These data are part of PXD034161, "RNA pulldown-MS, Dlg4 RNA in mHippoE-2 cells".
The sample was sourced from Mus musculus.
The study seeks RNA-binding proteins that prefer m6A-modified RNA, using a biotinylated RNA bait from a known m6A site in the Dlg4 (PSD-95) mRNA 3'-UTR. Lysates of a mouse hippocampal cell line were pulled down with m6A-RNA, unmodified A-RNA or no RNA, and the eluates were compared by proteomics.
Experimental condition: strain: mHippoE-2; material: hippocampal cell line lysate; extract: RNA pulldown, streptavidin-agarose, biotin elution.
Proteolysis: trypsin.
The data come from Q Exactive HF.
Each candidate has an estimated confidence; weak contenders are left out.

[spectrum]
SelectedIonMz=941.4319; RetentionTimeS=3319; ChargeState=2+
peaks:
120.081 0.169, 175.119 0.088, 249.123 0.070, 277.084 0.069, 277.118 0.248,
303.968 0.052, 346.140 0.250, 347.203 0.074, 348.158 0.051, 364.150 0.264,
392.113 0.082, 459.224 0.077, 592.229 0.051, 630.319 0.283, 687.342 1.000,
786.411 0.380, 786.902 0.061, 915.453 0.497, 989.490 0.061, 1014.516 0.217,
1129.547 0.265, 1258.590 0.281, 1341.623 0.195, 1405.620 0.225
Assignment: FESIM[Oxidation]EDVEVGPGETAR - 99%
Modifications: oxidation on M5 | Formula: C79H124N20O31S | Bond coverage: 12 of 16 | Protein's organism: Mus musculus | Neutral mass: 1880.849 Da
Ions assigned: 687.342 y7 | 915.453 y9 | 786.411 y8 | 630.319 y6 | 1258.590 y12 | 1129.547 y11 | 364.150 b3 | 346.140 b3-H2O | 277.118 b2 | 1405.620 y13 | 1014.516 y10 | 1341.623 y13-CH4SO | 120.081 immonium F | 175.119 y1 | 392.113 internal M[Oxidation]ED | 459.224 b4-H2O | 347.203 y3 | 249.123 a2 | 277.084 internal M[Oxidation]E | 348.158 internal SIM[Oxidation]